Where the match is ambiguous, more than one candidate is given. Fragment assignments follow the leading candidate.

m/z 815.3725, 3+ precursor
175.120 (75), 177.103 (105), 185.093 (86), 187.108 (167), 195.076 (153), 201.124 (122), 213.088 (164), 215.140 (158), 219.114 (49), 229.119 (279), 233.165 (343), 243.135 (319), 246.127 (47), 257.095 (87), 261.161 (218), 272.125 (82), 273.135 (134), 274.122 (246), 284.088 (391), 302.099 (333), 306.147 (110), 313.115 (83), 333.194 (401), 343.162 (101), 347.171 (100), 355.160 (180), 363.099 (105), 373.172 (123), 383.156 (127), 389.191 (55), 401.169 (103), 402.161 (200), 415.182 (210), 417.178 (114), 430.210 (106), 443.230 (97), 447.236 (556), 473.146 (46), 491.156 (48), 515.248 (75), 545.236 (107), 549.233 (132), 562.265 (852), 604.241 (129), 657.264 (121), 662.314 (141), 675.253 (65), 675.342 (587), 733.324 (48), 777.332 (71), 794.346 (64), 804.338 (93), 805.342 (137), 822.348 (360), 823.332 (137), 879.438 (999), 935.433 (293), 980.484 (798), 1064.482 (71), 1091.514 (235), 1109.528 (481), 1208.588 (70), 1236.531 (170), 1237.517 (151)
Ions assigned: 201.124 int. VE-CO | 215.140 int. IE-CO | 219.114 int. AF | 229.119 int. VE | 233.165 int. FI-CO | 243.135 int. IE | 246.127 a2 | 261.161 int. FI | 272.125 int. GDV | 274.122 b2 | 284.088 int. EGD-H2O | 302.099 int. EGD | 306.147 int. TGF | 333.194 y2 | 343.162 int. IDN | 347.171 int. QAF | 363.099 int. C[Carbamidomethyl]N[Deamidated]S | 401.169 int. EGDV | 402.161 int. N[Deamidated]SQA | 415.182 int. IEGD | 430.210 y3-NH3 | 447.236 y3 | 491.156 int. C[Carbamidomethyl]N[Deamidated]SQ | 545.236 y4-NH3 | 562.265 y4 | 604.241 b5 | 657.264 b6-H2O | 662.314 y11²⁺ | 675.342 y5 | 804.338 b7-H2O | 822.348 b7 | 879.438 y7 | 935.433 b8 | 980.484 y8 | 1064.482 b9 | 1091.514 y9-H2O | 1109.528 y9 | 1208.588 y10 | 1236.531 b11
Interpretation: LC[Carbamidomethyl]N[Deamidated]SQAFIEGDVETGFIDNWK (60%) or LC[Carbamidomethyl]NSQ[Deamidated]AFIEGDVETGFIDNWK (35%)
Positional isomers that this scan does not fully resolve.
Source protein: Uncharacterized protein (SMACR_01282, A0A8S8ZXI4)
Location: 481-501
Taxon: Sordaria macrospora
Precursor neutral mass: 2443.096 Da

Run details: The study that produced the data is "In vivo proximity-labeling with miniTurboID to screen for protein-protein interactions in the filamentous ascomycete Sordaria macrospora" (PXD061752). The sample was obtained from Sordaria macrospora. Proximity labeling (BioID) with a smaller miniTurboID biotin ligase was tested in the filamentous fungus Sordaria macrospora, using the STRIPAK interactor SCI1 as bait. Strains expressing SCI1-TurboID, SCI1-miniTurboID (complementing a sci1 deletion) or free TurboID (control) were grown in three biological replicates, and biotinylated proteins were enriched and identified by label-free LC-MS. Mycelium grown 3 days in BMM, biotin pulse; lysis, Strep-Tactin affinity capture of biotinylated proteins, SDS-PAGE, in-gel trypsin digestion, C18 StageTips; nanoLC C18 on Q Exactive HF, data-dependent top10 HCD; MaxQuant LFQ. The sample: material: mycelium, biotin affinity-enriched proteins; medium: Biomalt maize medium. Proteolysis: trypsin. The spectra were recorded on Q Exactive HF. Charge deconvolution was applied to those fragments whose charge was readable.